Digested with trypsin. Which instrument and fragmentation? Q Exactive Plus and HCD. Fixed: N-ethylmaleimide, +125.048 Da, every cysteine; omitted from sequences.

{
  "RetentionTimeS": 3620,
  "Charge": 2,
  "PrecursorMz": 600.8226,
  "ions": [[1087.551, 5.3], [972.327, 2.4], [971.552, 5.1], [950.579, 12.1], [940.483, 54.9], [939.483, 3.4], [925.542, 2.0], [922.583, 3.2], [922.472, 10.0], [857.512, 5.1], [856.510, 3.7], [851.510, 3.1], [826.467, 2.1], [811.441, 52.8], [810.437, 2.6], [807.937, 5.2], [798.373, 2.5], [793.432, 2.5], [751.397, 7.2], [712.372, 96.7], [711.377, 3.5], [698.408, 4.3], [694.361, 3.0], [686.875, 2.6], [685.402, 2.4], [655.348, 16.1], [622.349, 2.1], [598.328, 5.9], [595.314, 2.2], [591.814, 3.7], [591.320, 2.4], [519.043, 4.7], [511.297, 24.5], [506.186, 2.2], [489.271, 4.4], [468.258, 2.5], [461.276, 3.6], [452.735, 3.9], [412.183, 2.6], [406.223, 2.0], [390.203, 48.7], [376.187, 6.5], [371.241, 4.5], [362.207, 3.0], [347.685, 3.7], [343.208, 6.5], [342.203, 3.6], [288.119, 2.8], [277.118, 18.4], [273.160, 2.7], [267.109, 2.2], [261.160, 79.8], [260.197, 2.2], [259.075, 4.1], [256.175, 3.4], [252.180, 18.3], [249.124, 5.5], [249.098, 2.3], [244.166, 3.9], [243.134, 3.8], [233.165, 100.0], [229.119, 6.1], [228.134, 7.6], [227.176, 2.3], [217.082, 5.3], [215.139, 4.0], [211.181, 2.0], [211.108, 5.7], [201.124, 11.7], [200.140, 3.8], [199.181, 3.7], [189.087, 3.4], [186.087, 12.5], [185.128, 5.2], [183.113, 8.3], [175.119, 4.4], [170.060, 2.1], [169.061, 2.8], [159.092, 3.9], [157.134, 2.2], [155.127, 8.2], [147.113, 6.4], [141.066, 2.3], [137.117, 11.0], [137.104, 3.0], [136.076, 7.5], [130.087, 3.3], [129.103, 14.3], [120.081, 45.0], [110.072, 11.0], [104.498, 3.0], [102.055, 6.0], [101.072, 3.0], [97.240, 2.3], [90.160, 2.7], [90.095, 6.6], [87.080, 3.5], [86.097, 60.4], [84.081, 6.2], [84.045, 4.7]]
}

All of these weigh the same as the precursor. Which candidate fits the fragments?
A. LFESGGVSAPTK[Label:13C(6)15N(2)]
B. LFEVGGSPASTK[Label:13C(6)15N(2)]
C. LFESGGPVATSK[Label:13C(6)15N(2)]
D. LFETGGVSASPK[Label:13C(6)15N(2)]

Answer B: LFEVGGSPASTK[Label:13C(6)15N(2)].

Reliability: 99%
Fragment ions: 155.127 is y1; 256.175 is y2; 343.208 is y3; 511.297 is y5; 598.328 is y6; 655.348 is y7; 712.372 is y8; 811.441 is y9; 406.223 is y9^2; 940.483 is y10; 1087.551 is y11; 261.160 is b2; 390.203 is b3; 489.271 is b4; 137.117 is y1-H2O; 694.361 is y8-H2O; 347.685 is y8-H2O^2; 793.432 is y9-H2O; 922.472 is y10-H2O; 233.165 is a2; 362.207 is a3; 461.276 is a4; 591.814 is parent-H2O^2; 189.087 is ST internal; 201.124 is EV-CO internal; 211.108 is EV-H2O internal; 229.119 is EV internal; 249.124 is FE-CO internal; 277.118 is FE internal; 376.187 is FEV internal; 84.045 is imm E-H2O; 86.097 is imm L/I; 102.055 is imm E; 120.081 is imm F